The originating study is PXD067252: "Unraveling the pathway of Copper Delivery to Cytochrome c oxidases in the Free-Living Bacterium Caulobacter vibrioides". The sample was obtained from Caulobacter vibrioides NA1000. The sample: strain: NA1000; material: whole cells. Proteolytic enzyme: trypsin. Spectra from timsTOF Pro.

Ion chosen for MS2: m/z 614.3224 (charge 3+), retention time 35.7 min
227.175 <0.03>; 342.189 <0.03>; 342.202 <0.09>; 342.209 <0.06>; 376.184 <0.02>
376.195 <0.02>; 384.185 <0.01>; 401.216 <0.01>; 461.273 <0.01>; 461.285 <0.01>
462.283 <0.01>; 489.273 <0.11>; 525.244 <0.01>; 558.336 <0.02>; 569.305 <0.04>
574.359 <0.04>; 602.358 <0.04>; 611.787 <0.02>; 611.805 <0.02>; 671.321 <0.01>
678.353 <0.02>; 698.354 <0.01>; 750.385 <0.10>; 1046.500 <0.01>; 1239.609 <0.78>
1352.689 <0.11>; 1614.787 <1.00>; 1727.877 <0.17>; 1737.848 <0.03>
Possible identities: {"LIDFLPSSNREPAPER": "99%"}
Formula: C81H129N23O26
Calculated mass: 1839.9479 Da
Cleavages seen: 8 of 15
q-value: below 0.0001
What each peak is:
227.175,b2
342.202,b3
384.185,y3-NH3
401.216,y3
489.273,b4
569.305,y5
574.359,a5
602.358,b5
611.787,y11-NH3(2+)
698.354,y6
750.385,y13(2+)
1239.609,y11
1352.689,y12
1614.787,y14
1727.877,y15